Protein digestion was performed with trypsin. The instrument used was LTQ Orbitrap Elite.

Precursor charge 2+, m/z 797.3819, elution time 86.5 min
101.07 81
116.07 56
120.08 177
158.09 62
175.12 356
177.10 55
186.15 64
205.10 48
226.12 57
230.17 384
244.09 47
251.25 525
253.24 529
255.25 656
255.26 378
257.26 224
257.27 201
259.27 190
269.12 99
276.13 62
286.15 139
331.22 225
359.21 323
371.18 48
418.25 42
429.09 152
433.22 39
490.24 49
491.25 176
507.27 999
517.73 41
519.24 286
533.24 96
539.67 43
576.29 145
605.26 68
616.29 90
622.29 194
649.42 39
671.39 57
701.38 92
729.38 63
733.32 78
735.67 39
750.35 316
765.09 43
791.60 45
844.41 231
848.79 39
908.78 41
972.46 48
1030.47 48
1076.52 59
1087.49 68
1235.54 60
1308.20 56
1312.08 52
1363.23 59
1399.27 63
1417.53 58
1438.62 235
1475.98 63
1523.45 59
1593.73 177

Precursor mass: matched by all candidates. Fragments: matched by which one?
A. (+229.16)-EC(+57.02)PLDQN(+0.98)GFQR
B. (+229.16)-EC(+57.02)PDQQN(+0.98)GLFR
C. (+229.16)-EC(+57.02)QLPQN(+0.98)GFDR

(A)

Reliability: near certain
Matched peaks:
101.07 → Imm-Q
120.08 → Imm-F
158.09 → y1-NH3
175.12 → y1
177.10 → internal-GF-CO
205.10 → internal-GF
230.17 → tag ion
244.09 → internal-DQ
276.13 → internal-FQ
286.15 → y2-NH3
331.22 → a1
359.21 → b1
371.18 → internal-C(+57.02)PL
433.22 → y3-NH3
490.24 → y4-NH3
491.25 → a2
507.27 → y4
519.24 → b2
616.29 → b3
622.29 → y5
701.38 → a4
729.38 → b4
733.32 → y6-NH3
750.35 → y6
844.41 → b5
972.46 → b6
1087.49 → b7
1235.54 → y10